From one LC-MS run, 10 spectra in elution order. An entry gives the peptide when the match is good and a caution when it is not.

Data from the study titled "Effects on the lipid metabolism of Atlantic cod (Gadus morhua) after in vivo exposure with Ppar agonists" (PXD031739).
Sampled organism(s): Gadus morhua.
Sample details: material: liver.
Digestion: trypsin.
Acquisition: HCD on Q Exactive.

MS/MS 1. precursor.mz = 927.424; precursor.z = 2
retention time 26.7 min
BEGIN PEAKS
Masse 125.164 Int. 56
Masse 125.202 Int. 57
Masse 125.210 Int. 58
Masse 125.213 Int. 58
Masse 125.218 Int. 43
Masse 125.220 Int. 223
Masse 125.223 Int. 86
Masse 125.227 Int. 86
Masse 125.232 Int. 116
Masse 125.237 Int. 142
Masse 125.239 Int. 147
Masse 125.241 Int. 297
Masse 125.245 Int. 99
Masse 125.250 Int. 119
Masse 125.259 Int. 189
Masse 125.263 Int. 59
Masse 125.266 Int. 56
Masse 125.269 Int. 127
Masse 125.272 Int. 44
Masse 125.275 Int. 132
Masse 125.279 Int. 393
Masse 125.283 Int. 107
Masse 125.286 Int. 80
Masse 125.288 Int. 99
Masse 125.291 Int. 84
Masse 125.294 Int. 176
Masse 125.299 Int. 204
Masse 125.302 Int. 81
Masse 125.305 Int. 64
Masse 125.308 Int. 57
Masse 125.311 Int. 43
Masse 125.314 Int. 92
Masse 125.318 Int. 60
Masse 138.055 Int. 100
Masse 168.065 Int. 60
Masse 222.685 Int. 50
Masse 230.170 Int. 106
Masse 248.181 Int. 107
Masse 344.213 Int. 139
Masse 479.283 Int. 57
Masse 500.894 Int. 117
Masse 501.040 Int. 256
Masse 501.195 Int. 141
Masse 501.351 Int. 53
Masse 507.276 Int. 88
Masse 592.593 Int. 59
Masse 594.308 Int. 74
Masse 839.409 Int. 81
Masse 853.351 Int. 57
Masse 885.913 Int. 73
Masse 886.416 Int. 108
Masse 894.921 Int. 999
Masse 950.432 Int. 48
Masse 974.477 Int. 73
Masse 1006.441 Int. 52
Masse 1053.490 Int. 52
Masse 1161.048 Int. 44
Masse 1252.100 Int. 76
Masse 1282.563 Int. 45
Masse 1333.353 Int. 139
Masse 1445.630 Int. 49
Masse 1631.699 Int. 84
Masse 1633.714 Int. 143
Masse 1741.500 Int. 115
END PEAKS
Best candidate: [+229.1629]-NYSSASYSGPSM[+15.9949]GGSR with an M+1 precursor (confidence 50%)
Assigned peaks: 230.170 (intact tag), 344.213 (b1), 479.283 (a2), 507.276 (b2), 594.308 (b3), 839.409 (b6), 894.921 (p-CH4SO²⁺), 950.432 (y10-CH4SO), 1282.563 (y14-CH4SO), 1445.630 (y15-CH4SO)

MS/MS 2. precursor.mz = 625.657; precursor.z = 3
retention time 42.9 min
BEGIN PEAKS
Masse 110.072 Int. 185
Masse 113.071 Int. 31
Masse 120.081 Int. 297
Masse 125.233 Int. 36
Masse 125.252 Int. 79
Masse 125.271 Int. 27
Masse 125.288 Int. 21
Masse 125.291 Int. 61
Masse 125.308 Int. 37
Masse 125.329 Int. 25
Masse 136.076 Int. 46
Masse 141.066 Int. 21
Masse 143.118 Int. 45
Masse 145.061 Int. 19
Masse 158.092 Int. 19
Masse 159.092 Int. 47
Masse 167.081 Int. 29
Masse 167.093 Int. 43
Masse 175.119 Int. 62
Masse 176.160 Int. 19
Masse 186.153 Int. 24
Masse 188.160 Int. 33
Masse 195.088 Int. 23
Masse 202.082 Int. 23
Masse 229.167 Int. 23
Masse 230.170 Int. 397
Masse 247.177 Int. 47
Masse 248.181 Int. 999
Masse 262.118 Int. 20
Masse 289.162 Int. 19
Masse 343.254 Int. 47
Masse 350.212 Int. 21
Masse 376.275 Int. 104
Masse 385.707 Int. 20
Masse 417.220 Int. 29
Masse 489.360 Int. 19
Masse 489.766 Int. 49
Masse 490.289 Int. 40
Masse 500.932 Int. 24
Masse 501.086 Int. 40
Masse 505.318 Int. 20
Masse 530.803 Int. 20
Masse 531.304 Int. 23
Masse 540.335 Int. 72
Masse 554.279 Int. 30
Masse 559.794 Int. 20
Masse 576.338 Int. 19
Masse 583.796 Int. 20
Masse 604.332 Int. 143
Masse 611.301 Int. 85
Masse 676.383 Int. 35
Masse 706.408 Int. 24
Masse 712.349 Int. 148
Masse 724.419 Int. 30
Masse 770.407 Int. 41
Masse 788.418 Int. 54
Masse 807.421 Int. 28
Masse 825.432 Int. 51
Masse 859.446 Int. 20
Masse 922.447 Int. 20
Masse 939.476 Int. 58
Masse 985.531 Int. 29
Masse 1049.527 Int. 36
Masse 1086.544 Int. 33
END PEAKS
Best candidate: [+229.1629]-LM[+15.9949]NPSFNITGHQNR with an M+1 precursor (confidence 99%)
Taxon: Gadus morhua
Assigned peaks: 110.072 (Imm-H), 120.081 (Imm-F), 158.092 (y1-NH3), 175.119 (y1), 230.170 (intact tag), 289.162 (y2), 343.254 (b1), 417.220 (y3), 490.289 (b2), 540.335 (b3-CH4SO), 554.279 (y4), 576.338 (a3), 604.332 (b3), 611.301 (y5), 712.349 (y6), 724.419 (b5-CH4SO), 770.407 (b5-H2O), 788.418 (b5), 807.421 (y7-H2O), 825.432 (y7), 922.447 (y8-NH3), 939.476 (y8), 985.531 (b7-CH4SO), 1049.527 (b7), 1086.544 (y9)

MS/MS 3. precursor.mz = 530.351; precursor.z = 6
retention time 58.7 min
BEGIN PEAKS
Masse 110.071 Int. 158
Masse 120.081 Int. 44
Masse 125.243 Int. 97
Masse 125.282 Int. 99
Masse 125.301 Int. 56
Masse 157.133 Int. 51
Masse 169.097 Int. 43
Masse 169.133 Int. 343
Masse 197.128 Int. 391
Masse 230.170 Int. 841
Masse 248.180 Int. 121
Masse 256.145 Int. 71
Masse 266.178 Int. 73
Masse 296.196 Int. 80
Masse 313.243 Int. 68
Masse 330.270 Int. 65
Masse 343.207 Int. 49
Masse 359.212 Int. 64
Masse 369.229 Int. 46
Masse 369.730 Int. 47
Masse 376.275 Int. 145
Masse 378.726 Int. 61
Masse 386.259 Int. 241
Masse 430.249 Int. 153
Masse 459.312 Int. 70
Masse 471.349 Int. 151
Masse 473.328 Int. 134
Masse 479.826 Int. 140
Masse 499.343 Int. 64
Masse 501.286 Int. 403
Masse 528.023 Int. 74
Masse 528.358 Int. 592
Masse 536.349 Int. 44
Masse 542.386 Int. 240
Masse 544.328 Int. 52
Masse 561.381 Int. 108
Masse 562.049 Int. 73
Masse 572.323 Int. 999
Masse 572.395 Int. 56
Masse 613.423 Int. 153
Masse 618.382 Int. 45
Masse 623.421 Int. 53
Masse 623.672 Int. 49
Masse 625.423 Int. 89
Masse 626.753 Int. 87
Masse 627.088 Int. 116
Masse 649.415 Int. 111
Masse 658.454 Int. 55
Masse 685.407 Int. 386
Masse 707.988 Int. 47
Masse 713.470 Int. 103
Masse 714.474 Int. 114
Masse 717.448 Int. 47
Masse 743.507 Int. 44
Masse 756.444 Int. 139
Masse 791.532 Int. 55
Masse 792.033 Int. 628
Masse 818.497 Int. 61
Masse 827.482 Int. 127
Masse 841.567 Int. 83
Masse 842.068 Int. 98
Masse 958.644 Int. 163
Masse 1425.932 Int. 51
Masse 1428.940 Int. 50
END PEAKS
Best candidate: [+229.1629]-EAAALAALK[+229.1629]PVVPAVK[+229.1629]PQK[+229.1629]K[+229.1629] with an M+2 precursor (confidence 99%)
Taxon: Gadus morhua
Assigned peaks: 169.097 (PA internal), 169.133 (PV-CO internal), 197.128 (PV internal), 230.170 (intact tag), 296.196 (PVV internal), 359.212 (b1), 376.275 (y1), 430.249 (b2), 471.349 (LK[+229.1629] internal), 479.826 (y4²⁺), 501.286 (b3), 528.358 (y8³⁺), 542.386 (ALK[+229.1629] internal), 544.328 (a4), 561.381 (y9³⁺), 572.323 (b4), 613.423 (AALK[+229.1629] internal), 625.423 (PAVK[+229.1629] internal), 626.753 (y11³⁺), 627.088 (y11³⁺+i), 649.415 (b9²⁺), 658.454 (y5²⁺), 685.407 (b5), 707.988 (y6²⁺), 743.507 (y7²⁺), 756.444 (b6), 792.033 (y8²⁺), 827.482 (b7), 841.567 (y9²⁺), 842.068 (y9²⁺+i), 958.644 (y4)

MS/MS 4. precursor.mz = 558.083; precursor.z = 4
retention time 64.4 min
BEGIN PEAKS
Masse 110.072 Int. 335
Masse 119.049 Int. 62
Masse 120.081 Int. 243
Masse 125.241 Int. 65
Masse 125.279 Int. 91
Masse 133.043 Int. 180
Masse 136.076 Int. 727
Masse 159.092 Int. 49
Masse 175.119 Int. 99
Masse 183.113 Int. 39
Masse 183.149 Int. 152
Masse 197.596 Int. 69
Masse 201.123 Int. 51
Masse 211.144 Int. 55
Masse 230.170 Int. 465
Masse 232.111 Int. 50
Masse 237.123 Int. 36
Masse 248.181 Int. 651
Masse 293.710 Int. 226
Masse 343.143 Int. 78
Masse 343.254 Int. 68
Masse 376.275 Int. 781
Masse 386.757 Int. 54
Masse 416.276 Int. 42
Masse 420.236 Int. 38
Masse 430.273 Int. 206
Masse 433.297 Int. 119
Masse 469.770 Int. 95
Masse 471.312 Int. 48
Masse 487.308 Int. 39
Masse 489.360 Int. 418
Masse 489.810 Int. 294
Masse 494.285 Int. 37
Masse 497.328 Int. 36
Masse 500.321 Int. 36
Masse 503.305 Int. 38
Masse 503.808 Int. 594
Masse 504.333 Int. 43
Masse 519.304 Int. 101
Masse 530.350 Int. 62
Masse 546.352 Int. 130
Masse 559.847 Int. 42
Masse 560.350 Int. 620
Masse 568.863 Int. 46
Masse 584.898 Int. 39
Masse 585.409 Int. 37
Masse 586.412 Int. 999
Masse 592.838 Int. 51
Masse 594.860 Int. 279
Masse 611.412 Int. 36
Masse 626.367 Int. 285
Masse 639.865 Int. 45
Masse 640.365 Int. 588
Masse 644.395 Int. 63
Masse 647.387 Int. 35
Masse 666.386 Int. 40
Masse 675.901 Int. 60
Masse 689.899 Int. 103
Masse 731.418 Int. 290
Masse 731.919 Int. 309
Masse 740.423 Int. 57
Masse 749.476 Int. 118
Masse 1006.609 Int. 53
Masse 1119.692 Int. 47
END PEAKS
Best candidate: [+229.1629]-K[+229.1629]GQSFLC[+57.0215]VTYPLK[+229.1629] with an M+1 precursor (confidence 99%)
Taxon: Gadus morhua
Assigned peaks: 120.081 (Imm-F), 133.043 (Imm-C(cam)), 136.076 (Imm-Y), 183.113 (VT-H2O internal), 183.149 (PL-CO internal), 201.123 (VT internal), 211.144 (PL internal), 230.170 (intact tag), 293.710 (y3²⁺), 376.275 (y1), 386.757 (b3²⁺), 430.273 (b4²⁺), 489.360 (y2), 503.808 (b5²⁺), 560.350 (b6²⁺), 586.412 (y3), 640.365 (b7²⁺), 689.899 (b8²⁺), 731.418 (b9-H2O²⁺), 731.919 (b9-H2O²⁺+i), 740.423 (b9²⁺), 749.476 (y4), 1006.609 (b5), 1119.692 (b6)

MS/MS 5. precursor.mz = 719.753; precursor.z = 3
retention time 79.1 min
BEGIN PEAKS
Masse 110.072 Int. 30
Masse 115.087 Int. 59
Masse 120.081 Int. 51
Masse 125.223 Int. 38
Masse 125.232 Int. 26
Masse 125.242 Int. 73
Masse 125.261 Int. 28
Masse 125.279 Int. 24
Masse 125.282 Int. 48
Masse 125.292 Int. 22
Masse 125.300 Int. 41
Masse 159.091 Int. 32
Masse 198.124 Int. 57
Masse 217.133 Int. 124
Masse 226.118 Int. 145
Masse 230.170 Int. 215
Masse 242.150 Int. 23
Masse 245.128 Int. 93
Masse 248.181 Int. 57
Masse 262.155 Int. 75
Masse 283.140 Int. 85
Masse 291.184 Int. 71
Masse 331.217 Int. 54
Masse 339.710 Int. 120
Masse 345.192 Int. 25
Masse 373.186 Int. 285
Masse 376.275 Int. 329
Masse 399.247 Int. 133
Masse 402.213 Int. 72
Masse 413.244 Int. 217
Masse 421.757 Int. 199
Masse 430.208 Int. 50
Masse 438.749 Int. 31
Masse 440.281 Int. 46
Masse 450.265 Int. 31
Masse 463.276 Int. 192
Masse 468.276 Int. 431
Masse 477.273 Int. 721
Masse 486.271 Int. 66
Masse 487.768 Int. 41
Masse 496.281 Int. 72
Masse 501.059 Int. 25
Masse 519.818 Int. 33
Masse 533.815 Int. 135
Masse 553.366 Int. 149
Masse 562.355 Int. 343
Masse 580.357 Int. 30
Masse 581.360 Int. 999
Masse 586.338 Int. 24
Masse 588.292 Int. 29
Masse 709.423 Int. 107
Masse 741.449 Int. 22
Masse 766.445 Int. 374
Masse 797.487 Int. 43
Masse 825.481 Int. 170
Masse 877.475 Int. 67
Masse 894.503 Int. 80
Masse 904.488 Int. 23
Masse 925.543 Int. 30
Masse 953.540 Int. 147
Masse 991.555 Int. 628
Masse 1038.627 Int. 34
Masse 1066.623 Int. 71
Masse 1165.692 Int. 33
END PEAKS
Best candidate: [+229.1629]-THLPFQLVPQGFWK[+229.1629] with an M+1 precursor (confidence 99%)
Assigned peaks: 110.072 (Imm-H), 120.081 (Imm-F), 159.091 (Imm-W), 198.124 (PQ-CO internal), 217.133 (PF-CO internal), 226.118 (PQ internal), 230.170 (intact tag), 242.150 (QL internal), 245.128 (PF internal), 283.140 (PQG internal), 291.184 (b3²⁺), 331.217 (b1), 339.710 (b4²⁺), 373.186 (PFQ internal), 376.275 (y1), 413.244 (b5²⁺), 430.208 (PQGF internal), 440.281 (a2), 450.265 (b2-H2O), 468.276 (b2), 477.273 (b6²⁺), 486.271 (LPFQ internal), 487.768 (y6-NH3²⁺), 496.281 (y6²⁺), 533.815 (b7²⁺), 553.366 (a3), 562.355 (y2), 581.360 (b3), 709.423 (y3), 766.445 (y4), 797.487 (a5), 825.481 (b5), 877.475 (y5-NH3), 894.503 (y5), 925.543 (a6), 953.540 (b6), 991.555 (y6), 1038.627 (a7), 1066.623 (b7), 1165.692 (b8)

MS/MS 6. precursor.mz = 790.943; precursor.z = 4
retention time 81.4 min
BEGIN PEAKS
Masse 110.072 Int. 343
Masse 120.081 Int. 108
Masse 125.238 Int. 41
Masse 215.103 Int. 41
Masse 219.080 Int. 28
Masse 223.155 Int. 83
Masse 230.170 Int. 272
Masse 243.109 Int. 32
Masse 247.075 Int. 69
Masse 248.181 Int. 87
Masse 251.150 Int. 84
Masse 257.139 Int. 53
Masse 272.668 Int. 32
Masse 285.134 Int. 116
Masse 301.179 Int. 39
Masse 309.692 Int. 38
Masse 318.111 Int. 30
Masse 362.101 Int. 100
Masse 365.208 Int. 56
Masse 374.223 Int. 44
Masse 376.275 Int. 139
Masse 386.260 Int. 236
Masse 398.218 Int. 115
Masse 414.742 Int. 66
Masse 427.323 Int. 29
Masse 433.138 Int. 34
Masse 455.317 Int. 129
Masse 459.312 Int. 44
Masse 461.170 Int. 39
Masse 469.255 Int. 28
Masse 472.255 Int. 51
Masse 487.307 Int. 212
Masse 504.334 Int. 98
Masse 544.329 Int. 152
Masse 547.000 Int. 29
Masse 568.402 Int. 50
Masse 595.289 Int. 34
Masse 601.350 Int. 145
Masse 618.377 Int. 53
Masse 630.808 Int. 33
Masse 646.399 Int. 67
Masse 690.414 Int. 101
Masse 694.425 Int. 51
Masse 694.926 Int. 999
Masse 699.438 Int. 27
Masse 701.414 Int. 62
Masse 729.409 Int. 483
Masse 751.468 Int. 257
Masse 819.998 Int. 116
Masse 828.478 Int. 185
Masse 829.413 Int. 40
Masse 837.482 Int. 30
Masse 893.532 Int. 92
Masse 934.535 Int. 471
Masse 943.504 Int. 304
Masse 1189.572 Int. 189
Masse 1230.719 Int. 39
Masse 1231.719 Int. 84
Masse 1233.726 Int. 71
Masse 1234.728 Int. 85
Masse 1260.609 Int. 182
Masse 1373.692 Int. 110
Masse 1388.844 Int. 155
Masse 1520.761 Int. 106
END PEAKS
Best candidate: [+229.1629]-SGLGGQVDMDALFHLPK[+229.1629]PFWQK[+229.1629] with an M+2 precursor (confidence 99%)
Assigned peaks: 110.072 (Imm-H), 120.081 (Imm-F), 215.103 (VD internal), 219.080 (DM-CO internal), 223.155 (HL-CO internal), 230.170 (intact tag), 243.109 (GGQ internal), 247.075 (DM internal), 251.150 (HL internal), 257.139 (FH-CO internal), 285.134 (FH internal), 318.111 (MDA internal), 362.101 (DMD internal), 374.223 (b2), 376.275 (y1), 398.218 (LFH internal), 427.323 (PK[+229.1629]-CO internal), 433.138 (DMDA internal), 455.317 (PK[+229.1629] internal), 459.312 (a3), 461.170 (VDMD internal), 469.255 (ALFH internal), 487.307 (b3), 504.334 (y2), 544.329 (b4), 547.000 (y9³⁺), 568.402 (LPK[+229.1629] internal), 601.350 (b5), 646.399 (y6²⁺), 690.414 (y3), 694.926 (y7²⁺), 699.438 (PK[+229.1629]PF internal), 701.414 (a6), 729.409 (b6), 751.468 (y8²⁺), 819.998 (y9²⁺), 828.478 (b7), 829.413 (b14²⁺), 837.482 (y4), 893.532 (y10²⁺), 934.535 (y5), 943.504 (b8), 1189.572 (b10), 1260.609 (b11), 1373.692 (b12), 1388.844 (y7), 1520.761 (b13)

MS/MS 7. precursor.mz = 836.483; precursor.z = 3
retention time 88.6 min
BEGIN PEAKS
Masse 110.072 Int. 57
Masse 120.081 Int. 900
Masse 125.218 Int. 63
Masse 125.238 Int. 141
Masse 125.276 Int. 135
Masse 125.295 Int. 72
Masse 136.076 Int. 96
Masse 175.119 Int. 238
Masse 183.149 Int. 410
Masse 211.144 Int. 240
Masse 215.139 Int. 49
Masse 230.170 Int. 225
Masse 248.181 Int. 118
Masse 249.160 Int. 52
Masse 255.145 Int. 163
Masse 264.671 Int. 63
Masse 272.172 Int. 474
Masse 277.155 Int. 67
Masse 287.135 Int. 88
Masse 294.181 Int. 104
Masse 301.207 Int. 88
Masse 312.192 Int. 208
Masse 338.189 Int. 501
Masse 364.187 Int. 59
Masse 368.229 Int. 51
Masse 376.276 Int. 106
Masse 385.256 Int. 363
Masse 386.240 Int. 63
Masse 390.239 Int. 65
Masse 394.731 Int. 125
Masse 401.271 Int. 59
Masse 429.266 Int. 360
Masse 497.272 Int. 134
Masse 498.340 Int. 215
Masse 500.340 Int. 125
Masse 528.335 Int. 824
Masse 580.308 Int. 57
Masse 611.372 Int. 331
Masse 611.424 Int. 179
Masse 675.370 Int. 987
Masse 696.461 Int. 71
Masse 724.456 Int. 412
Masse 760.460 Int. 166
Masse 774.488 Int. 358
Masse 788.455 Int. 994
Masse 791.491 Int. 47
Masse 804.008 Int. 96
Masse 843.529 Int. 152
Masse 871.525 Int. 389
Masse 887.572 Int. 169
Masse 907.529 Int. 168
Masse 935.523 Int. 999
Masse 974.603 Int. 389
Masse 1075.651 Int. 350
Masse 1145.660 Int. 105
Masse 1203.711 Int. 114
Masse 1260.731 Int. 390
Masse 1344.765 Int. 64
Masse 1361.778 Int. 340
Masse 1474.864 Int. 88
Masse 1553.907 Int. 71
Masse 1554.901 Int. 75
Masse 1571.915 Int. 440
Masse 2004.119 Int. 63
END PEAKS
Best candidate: [+229.1629]-AQVM[+15.9949]LFPLTGQTSLYILLPR with an M+1 precursor (confidence 99%)
Taxon: Gadus morhua
Assigned peaks: 120.081 (Imm-F), 136.076 (Imm-Y), 175.119 (y1), 183.149 (PL-CO internal), 211.144 (PL internal), 215.139 (LT internal), 230.170 (intact tag), 249.160 (LY-CO internal), 255.145 (y2-NH3), 272.172 (y2), 277.155 (LY internal), 287.135 (TGQ internal), 294.181 (PLT-H2O internal), 301.207 (b1), 312.192 (PLT internal), 364.187 (SLY internal), 368.229 (y3-NH3), 385.256 (y3), 390.239 (LYI internal), 401.271 (a2), 429.266 (b2), 497.272 (PLTGQ internal), 498.340 (y4), 500.340 (a3), 528.335 (b3), 611.372 (b4-CH4SO), 611.424 (y5), 675.370 (b4), 724.456 (b5-CH4SO), 760.460 (a5), 774.488 (y6), 788.455 (b5), 871.525 (b6-CH4SO), 887.572 (y7), 907.529 (y16-H2O²⁺), 935.523 (b6), 974.603 (y8), 1075.651 (y9), 1145.660 (b8), 1203.711 (y10), 1260.731 (y11), 1344.765 (y12-NH3), 1361.778 (y12), 1474.864 (y13), 1553.907 (y14-H2O), 1554.901 (y14-NH3), 1571.915 (y14)

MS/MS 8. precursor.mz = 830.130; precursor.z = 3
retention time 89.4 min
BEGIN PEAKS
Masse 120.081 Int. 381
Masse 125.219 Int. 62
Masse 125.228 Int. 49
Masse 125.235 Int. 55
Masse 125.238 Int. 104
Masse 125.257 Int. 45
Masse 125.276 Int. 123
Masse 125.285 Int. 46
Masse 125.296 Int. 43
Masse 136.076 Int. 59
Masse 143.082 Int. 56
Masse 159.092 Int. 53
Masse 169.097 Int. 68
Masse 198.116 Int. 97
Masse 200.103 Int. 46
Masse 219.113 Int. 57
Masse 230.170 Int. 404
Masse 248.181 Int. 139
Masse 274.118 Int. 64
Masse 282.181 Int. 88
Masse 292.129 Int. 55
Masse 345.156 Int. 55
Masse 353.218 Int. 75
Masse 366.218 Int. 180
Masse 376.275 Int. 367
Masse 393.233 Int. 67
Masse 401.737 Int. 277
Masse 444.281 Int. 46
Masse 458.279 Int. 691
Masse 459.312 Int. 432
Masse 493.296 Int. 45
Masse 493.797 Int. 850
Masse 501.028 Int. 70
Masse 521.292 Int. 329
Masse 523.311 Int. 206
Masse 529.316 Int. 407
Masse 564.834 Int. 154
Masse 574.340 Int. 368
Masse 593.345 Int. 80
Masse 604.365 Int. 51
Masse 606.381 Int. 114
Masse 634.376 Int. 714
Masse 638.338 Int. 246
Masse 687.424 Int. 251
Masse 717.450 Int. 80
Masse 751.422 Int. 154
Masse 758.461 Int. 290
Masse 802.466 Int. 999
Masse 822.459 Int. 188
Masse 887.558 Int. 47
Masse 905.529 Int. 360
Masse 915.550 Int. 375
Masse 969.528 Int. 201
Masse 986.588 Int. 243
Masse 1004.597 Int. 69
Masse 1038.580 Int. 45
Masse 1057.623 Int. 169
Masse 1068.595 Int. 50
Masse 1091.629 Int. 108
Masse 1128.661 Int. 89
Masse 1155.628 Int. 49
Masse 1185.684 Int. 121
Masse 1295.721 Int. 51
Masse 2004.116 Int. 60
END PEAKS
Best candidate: [+229.1629]-YQIPALAAAGFSVFALDM[+15.9949]K[+229.1629] with an M+1 precursor (confidence 99%)
Taxon: Gadus morhua
Assigned peaks: 120.081 (Imm-F), 136.076 (Imm-Y), 143.082 (AA internal), 169.097 (PA internal), 200.103 (AAG internal), 219.113 (FA internal), 230.170 (intact tag), 274.118 (GFS-H2O internal), 282.181 (IPA internal), 292.129 (GFS internal), 353.218 (PALA internal), 376.275 (y1), 393.233 (b1), 459.312 (y2-CH4SO), 493.296 (a2), 521.292 (b2), 523.311 (y2), 574.340 (y3-CH4SO), 606.381 (a3), 634.376 (b3), 638.338 (y3), 687.424 (y4-CH4SO), 751.422 (y4), 758.461 (y5-CH4SO), 802.466 (b5), 822.459 (y5), 887.558 (a6), 905.529 (y6-CH4SO), 915.550 (b6), 969.528 (y6), 986.588 (b7), 1004.597 (y7-CH4SO), 1057.623 (b8), 1068.595 (y7), 1091.629 (y8-CH4SO), 1128.661 (b9), 1155.628 (y8), 1185.684 (b10), 1295.721 (y10-CH4SO)

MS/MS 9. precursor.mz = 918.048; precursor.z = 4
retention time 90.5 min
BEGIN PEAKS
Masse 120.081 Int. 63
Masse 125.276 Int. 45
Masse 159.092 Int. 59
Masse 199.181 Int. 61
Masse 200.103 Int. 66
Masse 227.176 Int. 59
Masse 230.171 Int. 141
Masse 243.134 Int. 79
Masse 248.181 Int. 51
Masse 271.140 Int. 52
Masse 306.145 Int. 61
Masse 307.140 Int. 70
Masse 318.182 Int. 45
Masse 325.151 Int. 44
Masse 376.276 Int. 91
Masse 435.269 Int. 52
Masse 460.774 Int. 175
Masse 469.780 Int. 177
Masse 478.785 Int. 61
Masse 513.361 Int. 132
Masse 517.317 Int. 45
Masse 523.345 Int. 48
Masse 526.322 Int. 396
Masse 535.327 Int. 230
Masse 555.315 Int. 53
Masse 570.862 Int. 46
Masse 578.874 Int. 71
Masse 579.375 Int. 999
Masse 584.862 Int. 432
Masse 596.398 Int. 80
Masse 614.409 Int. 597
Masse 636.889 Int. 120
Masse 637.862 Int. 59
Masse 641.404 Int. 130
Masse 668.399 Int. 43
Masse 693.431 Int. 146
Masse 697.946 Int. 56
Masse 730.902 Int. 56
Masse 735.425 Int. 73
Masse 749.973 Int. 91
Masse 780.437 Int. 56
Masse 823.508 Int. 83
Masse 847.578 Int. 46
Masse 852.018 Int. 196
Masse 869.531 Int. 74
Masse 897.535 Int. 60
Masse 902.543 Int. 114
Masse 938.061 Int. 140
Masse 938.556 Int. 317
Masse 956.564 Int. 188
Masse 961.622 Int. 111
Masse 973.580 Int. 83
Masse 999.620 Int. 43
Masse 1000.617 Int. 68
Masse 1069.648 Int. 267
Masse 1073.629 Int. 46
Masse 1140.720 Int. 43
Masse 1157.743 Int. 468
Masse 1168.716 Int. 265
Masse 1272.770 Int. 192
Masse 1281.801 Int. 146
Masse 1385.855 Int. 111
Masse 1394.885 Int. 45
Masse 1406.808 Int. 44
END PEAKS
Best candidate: [+229.1629]-GLLTPGTSLVLLEAQAATGFIIDPVNNK[+229.1629]K[+229.1629] with an M+1 precursor (confidence 99%)
Assigned peaks: 120.081 (Imm-F), 199.181 (LL-CO internal), 200.103 (AQ internal), 227.176 (LL internal), 230.171 (intact tag), 243.134 (LE internal), 271.140 (AQA internal), 306.145 (TGF internal), 318.182 (GFI internal), 376.276 (y1), 513.361 (b3), 555.315 (PGTSLV internal), 570.862 (y6-NH3²⁺), 579.375 (y6²⁺), 596.398 (b4-H2O), 614.409 (b4), 636.889 (y7²⁺), 693.431 (y8²⁺), 749.973 (y9²⁺), 823.508 (y10²⁺), 847.578 (y3), 852.018 (y11²⁺), 869.531 (b7), 902.543 (y12²⁺), 938.061 (y13²⁺), 938.556 (b8-H2O), 956.564 (b8), 961.622 (y4), 973.580 (y14²⁺), 1069.648 (b9), 1140.720 (y6-NH3), 1157.743 (y6), 1168.716 (b10), 1272.770 (y7), 1281.801 (b11), 1385.855 (y8), 1394.885 (b12)

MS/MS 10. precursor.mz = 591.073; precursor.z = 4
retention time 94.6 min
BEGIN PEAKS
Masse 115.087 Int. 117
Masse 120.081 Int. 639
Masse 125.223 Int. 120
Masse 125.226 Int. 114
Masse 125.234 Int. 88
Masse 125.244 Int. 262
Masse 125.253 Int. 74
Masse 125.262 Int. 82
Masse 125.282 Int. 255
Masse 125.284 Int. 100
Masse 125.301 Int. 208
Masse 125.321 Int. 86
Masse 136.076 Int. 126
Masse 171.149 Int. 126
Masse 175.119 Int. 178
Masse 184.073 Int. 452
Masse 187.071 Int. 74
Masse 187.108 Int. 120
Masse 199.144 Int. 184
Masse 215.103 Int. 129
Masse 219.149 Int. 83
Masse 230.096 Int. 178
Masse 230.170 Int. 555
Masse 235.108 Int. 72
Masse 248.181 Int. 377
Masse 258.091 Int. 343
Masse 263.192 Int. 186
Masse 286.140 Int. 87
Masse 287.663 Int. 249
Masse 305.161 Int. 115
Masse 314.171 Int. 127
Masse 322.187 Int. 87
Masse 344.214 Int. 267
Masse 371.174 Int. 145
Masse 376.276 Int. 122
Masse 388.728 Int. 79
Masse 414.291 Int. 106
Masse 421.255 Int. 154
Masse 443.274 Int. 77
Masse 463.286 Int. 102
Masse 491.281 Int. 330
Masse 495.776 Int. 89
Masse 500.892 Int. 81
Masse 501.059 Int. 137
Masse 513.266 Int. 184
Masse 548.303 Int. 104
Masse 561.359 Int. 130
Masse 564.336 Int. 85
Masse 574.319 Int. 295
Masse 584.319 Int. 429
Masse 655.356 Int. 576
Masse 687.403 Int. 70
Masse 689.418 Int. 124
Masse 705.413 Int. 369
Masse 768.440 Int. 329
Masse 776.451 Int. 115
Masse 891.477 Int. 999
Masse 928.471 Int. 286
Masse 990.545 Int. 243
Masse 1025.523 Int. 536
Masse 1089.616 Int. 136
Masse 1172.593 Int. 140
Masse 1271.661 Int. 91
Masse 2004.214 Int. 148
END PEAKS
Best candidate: [+229.1629]-NFTLADVVVFPC[+57.0215]IAYVFR with an M+1 precursor (confidence 99%)
Taxon: Gadus morhua
Assigned peaks: 120.081 (Imm-F), 136.076 (Imm-Y), 171.149 (VV-CO internal), 175.119 (y1), 187.071 (AD internal), 187.108 (DV-CO internal), 199.144 (VV internal), 215.103 (DV internal), 230.096 (PC[+57.0215]-CO internal), 230.170 (intact tag), 235.108 (AY internal), 258.091 (PC[+57.0215] internal), 286.140 (ADV internal), 305.161 (y2-NH3), 314.171 (DVV internal), 322.187 (y2), 344.214 (b1), 371.174 (PC[+57.0215]I internal), 421.255 (y3), 463.286 (a2), 491.281 (b2), 513.266 (y8²⁺), 564.336 (a3), 574.319 (b3-H2O), 584.319 (y4), 655.356 (y5), 687.403 (b4-H2O), 705.413 (b4), 768.440 (y6), 776.451 (b5), 891.477 (b6), 928.471 (y7), 990.545 (b7), 1025.523 (y8), 1089.616 (b8), 1172.593 (y9), 1271.661 (y10)